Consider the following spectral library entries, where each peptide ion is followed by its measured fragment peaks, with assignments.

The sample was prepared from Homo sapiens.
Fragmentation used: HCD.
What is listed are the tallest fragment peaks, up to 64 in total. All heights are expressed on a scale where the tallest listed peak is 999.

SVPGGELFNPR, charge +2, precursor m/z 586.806
111.578 | 13
120.081 | 102 = immonium F
125.740 | 14
127.086 | 23 = internal PG-CO
129.102 | 15
136.076 | 101
151.384 | 13
155.081 | 84 = internal PG
156.558 | 13
159.113 | 192 = a2
166.086 | 31
187.108 | 75 = b2
212.102 | 59 = internal NP
256.810 | 15
272.172 | 64 = y2
313.149 | 15
341.146 | 123 = internal PGGE
372.713 | 18
386.215 | 52 = y3
423.953 | 17
454.229 | 21 = internal PGGEL
485.251 | 16
493.756 | 999 = y9++
525.064 | 14
533.283 | 110 = y4
534.280 | 23
546.293 | 26
546.801 | 18
646.366 | 148 = y5
775.413 | 24 = y6
776.397 | 22
789.184 | 18
832.431 | 190 = y7
889.452 | 405 = y8
899.739 | 18
986.504 | 263 = y9
991.449 | 19
Posterior probability: 99%

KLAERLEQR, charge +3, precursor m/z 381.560
101.071 | 29 = immonium Q
102.055 | 58 = immonium E
104.071 | 77
110.072 | 137
112.087 | 59 = immonium R-NH3
116.071 | 23
120.081 | 73
124.040 | 23
129.102 | 331
132.102 | 24
136.076 | 37
141.066 | 61
157.134 | 23
158.093 | 22 = y1-NH3
159.076 | 62
173.092 | 32 = internal AE-CO
175.119 | 127 = y1
187.071 | 34
197.165 | 98
201.087 | 26 = internal AE
260.148 | 32
278.160 | 50
303.178 | 154 = y2
319.144 | 21
328.220 | 24
336.817 | 29
345.201 | 212
351.205 | 47 = y5++
355.850 | 25
359.893 | 180
363.212 | 191
367.694 | 25
375.545 | 35
375.884 | 242 = precursor-NH3+++
399.207 | 36
415.175 | 33
415.728 | 40 = y6++
432.219 | 34 = y3
440.209 | 42
442.736 | 21 = y7-NH3++
448.723 | 54
451.246 | 826 = y7++
472.211 | 30
480.726 | 64
485.281 | 23
494.287 | 26
499.276 | 41 = y8-NH3++
503.294 | 22
506.249 | 24
507.788 | 999 = y8++
512.781 | 97
514.760 | 52
515.253 | 53
545.309 | 51 = y4
554.252 | 36
599.313 | 53
600.341 | 45
684.394 | 38
712.399 | 75
813.424 | 27 = y6-NH3
840.453 | 24
841.454 | 25
858.472 | 24
884.463 | 57 = y7-NH3
Posterior probability: 90%
Next best: KIAERIEQR (confidence 10%)